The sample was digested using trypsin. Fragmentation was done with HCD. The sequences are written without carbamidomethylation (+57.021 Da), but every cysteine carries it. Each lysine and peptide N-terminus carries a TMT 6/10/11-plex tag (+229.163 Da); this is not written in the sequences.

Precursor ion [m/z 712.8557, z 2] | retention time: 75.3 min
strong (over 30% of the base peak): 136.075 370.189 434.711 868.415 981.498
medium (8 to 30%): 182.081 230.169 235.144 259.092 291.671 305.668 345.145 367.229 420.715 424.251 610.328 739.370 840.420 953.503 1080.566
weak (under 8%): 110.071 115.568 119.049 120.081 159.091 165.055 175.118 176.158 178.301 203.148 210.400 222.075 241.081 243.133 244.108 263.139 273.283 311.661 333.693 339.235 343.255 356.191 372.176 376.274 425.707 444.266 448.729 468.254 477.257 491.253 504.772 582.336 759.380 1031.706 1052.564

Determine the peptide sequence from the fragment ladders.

The precursor is at m/z 712.8557, its charge is 2+, and its neutral mass is 1423.697 Da.

b series, N-terminal end first, starting from the mass of a proton (1.007):
b1 367.229: +366.222 = H with the terminal +229.16
b2 424.251: +57.022 = G
b3 610.328: +186.077 = W
b4 739.370: +129.042 = E
b5 868.415: +129.045 = E
b6 981.498: +113.083 = L/I
b7 1080.566: +99.068 = V
Delta (MH+ - H2O - last b): 326.13 = perhaps Y + Y

Together the steps give HGWEELV[326.13], with each open stretch written as its mass. Mass does not tell L from I, so L stands for either.

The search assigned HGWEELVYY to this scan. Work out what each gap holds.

YY accounts for the 326.13 gap (calc. 326.127).
Whole peptide: calculated 1423.698 Da, measured 1423.697.

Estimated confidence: near certain, 99%
Peaks accounted for: y1 = 182.081 | y2 = 345.145 | b1 = 367.229 | b2 = 424.251 | b3 = 610.328 | b4 = 739.370 | b4++ = 370.189 | b5 = 868.415 | b5++ = 434.711 | b6 = 981.498 | b6++ = 491.253 | b7 = 1080.566 | b5-H2O++ = 425.707 | a1 = 339.235 | a3 = 582.336 | a5 = 840.420 | a6 = 953.503 | int. VY-CO = 235.144 | int. EE-H2O = 241.081 | int. EL = 243.133 | int. GW = 244.108 | int. EE = 259.092 | int. VY = 263.139 | int. EEL = 372.176 | immonium H = 110.071 | immonium Y = 136.075 | immonium W = 159.091 | intact tag = 230.169